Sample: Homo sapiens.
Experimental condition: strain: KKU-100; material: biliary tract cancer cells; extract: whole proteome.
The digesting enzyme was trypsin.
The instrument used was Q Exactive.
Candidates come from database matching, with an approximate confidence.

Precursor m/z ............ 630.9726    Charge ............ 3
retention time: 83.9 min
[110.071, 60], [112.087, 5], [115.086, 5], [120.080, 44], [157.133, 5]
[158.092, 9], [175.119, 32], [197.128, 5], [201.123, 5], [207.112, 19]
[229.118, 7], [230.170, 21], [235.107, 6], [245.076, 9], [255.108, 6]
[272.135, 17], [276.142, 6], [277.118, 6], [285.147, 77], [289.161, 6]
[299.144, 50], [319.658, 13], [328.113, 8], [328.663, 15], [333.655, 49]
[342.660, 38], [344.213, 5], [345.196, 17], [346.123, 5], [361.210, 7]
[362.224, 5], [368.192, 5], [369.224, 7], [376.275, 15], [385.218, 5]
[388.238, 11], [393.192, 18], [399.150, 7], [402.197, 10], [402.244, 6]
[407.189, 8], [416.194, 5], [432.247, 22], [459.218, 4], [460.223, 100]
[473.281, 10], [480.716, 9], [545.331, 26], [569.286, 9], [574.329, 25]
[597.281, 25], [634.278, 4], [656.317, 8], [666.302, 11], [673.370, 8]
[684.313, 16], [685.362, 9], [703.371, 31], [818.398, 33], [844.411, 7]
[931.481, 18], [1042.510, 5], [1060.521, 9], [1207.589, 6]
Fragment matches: y1 175.119; y2 289.161; y3 402.244; y4 473.281; y5 574.329; y6 703.371; y7 818.398; y8 931.481; y9 1060.521; y10 1207.589; b1 345.196; b2 460.223; b3 597.281; b3 2+ 299.144; b4 684.313; b4 2+ 342.660; b5 2+ 416.194; b6 2+ 480.716; y1-NH3 158.092; y2-NH3 272.135; y3-NH3 385.218; y6-H2O 685.362; y9-H2O 1042.510; b4-H2O 666.302; b4-H2O 2+ 333.655; b5-H2O 2+ 407.189; a3 569.286; a4 656.317; internal-LD-CO 201.123; internal-SF-CO 207.112; internal-LD 229.118; internal-SF 235.107; internal-DE 245.076; internal-FE 277.118; internal-DET-H2O 328.113; internal-DET 346.123; Imm-H 110.071; Imm-R-NH3 112.087; Imm-F 120.080; tag ion 230.170
Putative peptide: [TMT6plex]-DDHSFELDETALNR, 0.99
PTMs: a TMT 6/10/11-plex tag on the N-terminus
Elemental formula: C77[13C]4H124N21[15N]O30
Theoretical neutral mass: 1889.8958 Da
Error: +0.1 ppm
Share of listed intensity explained: 72%
Bond coverage: 13 of 13
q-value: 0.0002
Organism: Homo sapiens
Observed mass: 1889.896 Da
Order not shown by the fragments: none